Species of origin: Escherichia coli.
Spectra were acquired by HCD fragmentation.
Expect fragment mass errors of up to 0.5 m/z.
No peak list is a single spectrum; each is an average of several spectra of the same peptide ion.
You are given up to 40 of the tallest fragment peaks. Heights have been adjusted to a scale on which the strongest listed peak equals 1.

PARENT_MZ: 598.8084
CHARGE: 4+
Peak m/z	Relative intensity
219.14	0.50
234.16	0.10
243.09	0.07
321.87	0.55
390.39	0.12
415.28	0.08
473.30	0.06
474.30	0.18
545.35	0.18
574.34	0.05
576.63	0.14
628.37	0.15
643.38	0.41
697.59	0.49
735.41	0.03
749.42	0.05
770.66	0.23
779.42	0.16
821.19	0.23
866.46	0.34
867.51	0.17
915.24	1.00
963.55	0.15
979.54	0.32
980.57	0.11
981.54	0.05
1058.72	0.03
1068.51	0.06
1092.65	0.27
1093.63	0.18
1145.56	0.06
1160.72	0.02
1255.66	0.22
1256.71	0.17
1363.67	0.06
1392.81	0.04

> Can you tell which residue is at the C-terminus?
R (arginine).

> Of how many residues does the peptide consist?
21 residues long.

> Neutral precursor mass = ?
2391.204 Da. Working: subtract the proton mass 1.00728 from the m/z, then multiply by 4.

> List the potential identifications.
TMAFLTSTFHYLLSHPAIADR
Conf.: 99%

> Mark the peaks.
y6++ (321.87); y7++ (390.39); y4 (474.30); y5 (545.35); y15+++ (576.63); y11++ (628.37); b7-NH3 (735.41); y13++ (770.66); y7 (779.42); y14++ (821.19); y8 (866.46); y8 M+1 (867.51); y16++ (915.24); y9 (979.54); y9 M+1 (980.57); y10 (1092.65); y10 M+1 (1093.63); y11 (1255.66); y11 M+1 (1256.71); y12 (1392.81)

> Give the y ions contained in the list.
y4, y5, y6, y7, y8, y9, y10, y11, y12, y13, y14, y15 and y16.

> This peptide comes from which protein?
ATP-dependent RNA helicase RhlB (rhlB, P0A8J8), residues 60 to 80.

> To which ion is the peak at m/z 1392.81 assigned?
The identity of the m/z 1392.81 peak is y12: the last 12 residues (HYLLSHPAIADR), charge 1+.

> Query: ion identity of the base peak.
The m/z 915.24 peak is y16++, meaning the last 16 residues (TSTFHYLLSHPAIADR), charge 2+.